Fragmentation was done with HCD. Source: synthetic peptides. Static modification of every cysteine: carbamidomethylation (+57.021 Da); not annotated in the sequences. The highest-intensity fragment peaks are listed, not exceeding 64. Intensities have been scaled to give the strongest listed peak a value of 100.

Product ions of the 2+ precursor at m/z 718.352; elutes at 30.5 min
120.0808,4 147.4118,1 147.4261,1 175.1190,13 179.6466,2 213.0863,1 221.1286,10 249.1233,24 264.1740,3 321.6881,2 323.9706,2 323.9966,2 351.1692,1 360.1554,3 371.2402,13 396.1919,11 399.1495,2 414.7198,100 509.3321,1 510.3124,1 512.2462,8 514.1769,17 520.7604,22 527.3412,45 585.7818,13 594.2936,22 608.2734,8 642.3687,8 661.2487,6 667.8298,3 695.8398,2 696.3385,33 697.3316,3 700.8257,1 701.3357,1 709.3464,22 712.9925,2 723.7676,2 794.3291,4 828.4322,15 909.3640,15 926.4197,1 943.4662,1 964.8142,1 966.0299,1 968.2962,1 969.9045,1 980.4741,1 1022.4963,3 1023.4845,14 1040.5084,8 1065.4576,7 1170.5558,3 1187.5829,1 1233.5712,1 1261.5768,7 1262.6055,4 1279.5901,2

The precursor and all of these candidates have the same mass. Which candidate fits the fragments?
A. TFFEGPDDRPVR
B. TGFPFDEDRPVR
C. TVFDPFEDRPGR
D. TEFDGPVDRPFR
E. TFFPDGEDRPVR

E = TFFPDGEDRPVR. Matched b and y ions by option: 15 for A, 9 for B, 3 for C, 3 for D and 19 for E.

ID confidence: confident, 99%
Interpreted peaks:
| m/z | ion |
|---|---|
| 120.0808 | immonium F |
| 175.1190 | y1 |
| 213.0863 | internal PD |
| 221.1286 | a2 |
| 249.1233 | b2 |
| 360.1554 | internal FPD |
| 371.2402 | y3 |
| 396.1919 | b3 |
| 399.1495 | internal PDGE |
| 414.7198 | y7²⁺ |
| 509.3321 | y4-H2O |
| 510.3124 | y4-NH3 |
| 512.2462 | y9-NH3²⁺ |
| 514.1769 | internal PDGED |
| 520.7604 | y9²⁺ |
| 527.3412 | y4 |
| 585.7818 | y10-NH3²⁺ |
| 594.2936 | y10²⁺ |
| 608.2734 | b5 |
| 642.3687 | y5 |
| 667.8298 | y11²⁺ |
| 709.3464 | prec-H2O²⁺ |
| 794.3291 | b7 |
| 828.4322 | y7 |
| 909.3640 | b8 |
| 943.4662 | y8 |
| 1022.4963 | y9-H2O |
| 1023.4845 | y9-NH3 |
| 1040.5084 | y9 |
| 1065.4576 | b9 |
| 1170.5558 | y10-NH3 |
| 1187.5829 | y10 |
| 1261.5768 | b11 |